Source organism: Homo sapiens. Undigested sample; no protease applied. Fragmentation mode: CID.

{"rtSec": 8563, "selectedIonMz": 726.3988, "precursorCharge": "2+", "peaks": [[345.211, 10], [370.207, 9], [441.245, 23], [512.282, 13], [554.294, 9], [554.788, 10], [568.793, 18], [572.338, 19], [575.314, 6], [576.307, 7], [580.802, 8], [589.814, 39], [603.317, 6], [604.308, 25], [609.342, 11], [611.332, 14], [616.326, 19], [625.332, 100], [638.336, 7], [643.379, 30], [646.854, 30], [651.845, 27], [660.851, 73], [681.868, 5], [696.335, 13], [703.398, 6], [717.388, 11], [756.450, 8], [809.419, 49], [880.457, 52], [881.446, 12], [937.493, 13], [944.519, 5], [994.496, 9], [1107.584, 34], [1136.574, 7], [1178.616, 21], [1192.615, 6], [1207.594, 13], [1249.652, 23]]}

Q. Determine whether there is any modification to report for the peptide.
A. No, none to report.

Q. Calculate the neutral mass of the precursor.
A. Neutral mass = 2 × (m/z − 1.00728) = 1450.783 Da.

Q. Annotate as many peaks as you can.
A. 345.211 (y_4), 572.338 (y_7), 643.379 (y_8), 756.450 (y_9), 609.342 (y_13^2+), 696.335 (b_6), 809.419 (b_7), 880.457 (b_8), 994.496 (b_10), 1107.584 (b_11), 554.294 (b_11^2+), 1178.616 (b_12), 589.814 (b_12^2+), 1249.652 (b_13), 625.332 (b_13^2+), 660.851 (b_14^2+), 580.802 (b_12-H2O^2+), 616.326 (b_13-H2O^2+), 651.845 (b_14-H2O^2+), 717.388 (precursor-H2O^2+)

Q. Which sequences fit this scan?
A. SFAKDFLAGGIAAAI
Estimated probability: 99%

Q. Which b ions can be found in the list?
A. b6, b7, b8, b10, b11, b12, b13 and b14.

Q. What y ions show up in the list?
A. y4, y7, y8, y9 and y13.

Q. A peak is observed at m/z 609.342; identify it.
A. m/z 609.342: y_13^2+, the last 13 residues (AKDFLAGGIAAAI), charge 2+.